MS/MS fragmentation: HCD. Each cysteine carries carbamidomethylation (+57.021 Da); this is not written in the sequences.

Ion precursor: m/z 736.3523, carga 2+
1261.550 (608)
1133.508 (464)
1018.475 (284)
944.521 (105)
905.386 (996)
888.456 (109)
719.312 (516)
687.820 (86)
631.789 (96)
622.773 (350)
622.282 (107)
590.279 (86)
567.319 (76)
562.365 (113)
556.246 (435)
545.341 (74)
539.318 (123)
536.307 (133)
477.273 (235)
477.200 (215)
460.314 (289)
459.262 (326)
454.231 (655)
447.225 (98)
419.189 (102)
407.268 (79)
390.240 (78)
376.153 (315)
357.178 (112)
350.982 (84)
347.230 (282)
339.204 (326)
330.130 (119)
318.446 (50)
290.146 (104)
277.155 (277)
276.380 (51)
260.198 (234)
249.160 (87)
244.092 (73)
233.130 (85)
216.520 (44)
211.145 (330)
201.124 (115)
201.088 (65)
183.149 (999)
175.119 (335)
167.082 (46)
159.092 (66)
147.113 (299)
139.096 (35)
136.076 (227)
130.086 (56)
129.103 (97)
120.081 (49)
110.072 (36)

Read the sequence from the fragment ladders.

The precursor at m/z 736.3523, charge 2+, has a neutral mass of 1470.690 Da.

y series, read from the C-terminus, beginning at water plus a proton (19.018):
y1 175.119: +156.101 = R
y2 290.146: +115.027 = D
y3 419.189: +129.043 = E
y4 556.246: +137.057 = H
y5 719.312: +163.066 = Y
y6 905.386: +186.074 = W
y7 1018.475: +113.089 = L/I
y8 1133.508: +115.033 = D
y9 1261.550: +128.042 = Q
Intact peptide (MH+) less the final y ion: 210.15 = a gap that may be L/I + P (this step gives no order)

Reading the b ions from the N-terminus, with a proton (1.007) as the start:
b2 211.145: +210.138 = a gap that may be L/I + P (this step gives no order)
b3 339.204: +128.059 = Q
b4 454.231: +115.027 = D
b5 567.319: +113.088 = L/I

From these steps alone: (210.138 Da)QDLWYHEDR. Leu and Ile weigh the same, so both are written L.

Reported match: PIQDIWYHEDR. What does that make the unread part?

PI weighs 210.137, for the gap of 210.138.
The whole peptide comes to 1470.689 Da, against 1470.690 measured.

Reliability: 0.99
Labelled peaks: 175.12 is y1 | 290.15 is y2 | 419.19 is y3 | 556.25 is y4 | 719.31 is y5 | 905.39 is y6 | 1018.48 is y7 | 1133.51 is y8 | 1261.55 is y9 | 687.82 is y10++ | 211.15 is b2 | 339.20 is b3 | 454.23 is b4 | 567.32 is b5 | 622.28 is y9-H2O++ | 622.77 is y9-NH3++ | 183.15 is a2 | 539.32 is a5 | 244.09 is QD internal | 357.18 is IQD internal | 110.07 is immonium H | 136.08 is immonium Y | 159.09 is immonium W